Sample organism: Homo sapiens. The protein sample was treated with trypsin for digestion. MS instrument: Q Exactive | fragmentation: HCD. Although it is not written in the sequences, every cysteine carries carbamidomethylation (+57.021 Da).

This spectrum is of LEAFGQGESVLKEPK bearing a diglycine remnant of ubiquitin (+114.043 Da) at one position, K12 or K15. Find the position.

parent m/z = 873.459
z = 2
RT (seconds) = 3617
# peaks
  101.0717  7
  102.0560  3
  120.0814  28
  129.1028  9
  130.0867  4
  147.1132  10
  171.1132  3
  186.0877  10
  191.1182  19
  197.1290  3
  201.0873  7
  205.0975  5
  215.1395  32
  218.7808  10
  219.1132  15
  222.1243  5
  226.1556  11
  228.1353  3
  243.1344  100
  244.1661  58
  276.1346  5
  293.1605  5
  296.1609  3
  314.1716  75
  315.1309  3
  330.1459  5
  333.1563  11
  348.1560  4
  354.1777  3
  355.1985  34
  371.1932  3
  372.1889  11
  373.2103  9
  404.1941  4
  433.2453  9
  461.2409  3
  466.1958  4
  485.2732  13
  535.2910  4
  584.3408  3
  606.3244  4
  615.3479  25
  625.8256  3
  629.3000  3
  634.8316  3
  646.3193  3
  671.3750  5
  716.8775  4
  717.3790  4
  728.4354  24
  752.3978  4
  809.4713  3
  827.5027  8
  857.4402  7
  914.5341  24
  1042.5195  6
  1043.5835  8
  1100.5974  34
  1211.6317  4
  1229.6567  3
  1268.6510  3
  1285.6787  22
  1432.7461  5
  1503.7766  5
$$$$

The ion evidence from y1 at 147.1132, y2 at 244.1661 and y3 at 373.2103 matches a modified K12 and not a modification on K15. With the modification at K12, the peptide reads LEAFGQGESVLK(gg)EPK.

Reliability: 99%
Peak assignments: 101.0717 imm Q | 102.0560 imm E | 120.0814 imm F | 129.1028 y1-H2O | 130.0867 y1-NH3 | 147.1132 y1 | 186.0877 internal GQ | 191.1182 internal AF-CO | 201.0873 internal EA | 205.0975 internal FG | 215.1395 a2 | 219.1132 internal AF | 226.1556 y2-H2O | 243.1344 b2 | 244.1661 y2 | 276.1346 internal AFG | 296.1609 b3-H2O | 314.1716 b3 | 315.1309 internal QGE | 330.1459 internal EAF-H2O | 333.1563 internal FGQ | 348.1560 internal EAF | 354.1777 internal K(gg)E-H2O | 355.1985 y3-H2O | 372.1889 internal K(gg)E | 373.2103 y3 | 404.1941 internal AFGQ | 433.2453 a4 | 461.2409 b4 | 485.2732 internal LK(gg)E | 584.3408 internal VLK(gg)E | 606.3244 y10-NH3^2 | 615.3479 y4 | 629.3000 b6-NH3 | 634.8316 y11-NH3^2 | 646.3193 b6 | 716.8775 y12^2 | 717.3790 y12^2+i | 728.4354 y5 | 752.3978 y13^2 | 827.5027 y6 | 914.5341 y7 | 1043.5835 y8 | 1100.5974 y9 | 1211.6317 y10-NH3 | 1268.6510 y11-NH3 | 1285.6787 y11 | 1432.7461 y12 | 1503.7766 y13